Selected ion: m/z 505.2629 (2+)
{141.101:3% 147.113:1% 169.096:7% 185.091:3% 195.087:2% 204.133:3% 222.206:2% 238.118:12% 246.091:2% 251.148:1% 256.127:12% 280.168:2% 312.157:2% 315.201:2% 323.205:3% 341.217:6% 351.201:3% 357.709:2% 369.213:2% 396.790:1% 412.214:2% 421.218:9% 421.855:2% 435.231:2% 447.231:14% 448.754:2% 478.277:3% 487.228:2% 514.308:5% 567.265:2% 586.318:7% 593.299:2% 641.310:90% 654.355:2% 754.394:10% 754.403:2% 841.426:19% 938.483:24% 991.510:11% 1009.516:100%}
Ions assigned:
mz,ion
1009.516,precursor
641.310,y5
938.483,y8
841.426,y7
421.218,y7(2+)
169.096,b2
341.217,a4
141.101,a2
351.201,b4-18
312.157,y5-18(2+)
369.213,b4
487.228,y4-17
412.214,y7-18(2+)
147.113,y1
Peptide candidates:
#1 APTVHEMPK	65%
#2 something else	35%
Precursor neutral mass: 1008.511 Da

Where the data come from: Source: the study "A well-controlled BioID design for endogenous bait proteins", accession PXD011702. The sample was prepared from Homo sapiens. The study develops a BioID proximity-labelling design for endogenous p53 in which a T2A-BirA* module is knocked into the TP53 locus and a base editor converts T2A cleavage into a p53-BirA* fusion, giving isogenic control and bait populations. Endogenous-design samples are compared with forced overexpression of p53-BirA* and parental controls by label-free quantification after doxorubicin treatment, in biological triplicate. Conditions of this sample: strain: HCT116; material: cells; treatment: doxorubicin and biotin; dose: doxorubicin 1 µM; biotin 50 µM; time: 24 h; medium: McCoy's 5A with dialyzed FBS; extract: streptavidin enrichment of biotinylated proteins. Proteins were subjected to digestion with trypsin. These spectra were measured on Q Exactive. The peak lists were processed by MaxQuant, which moves fragments of known charge to their 1+ m/z.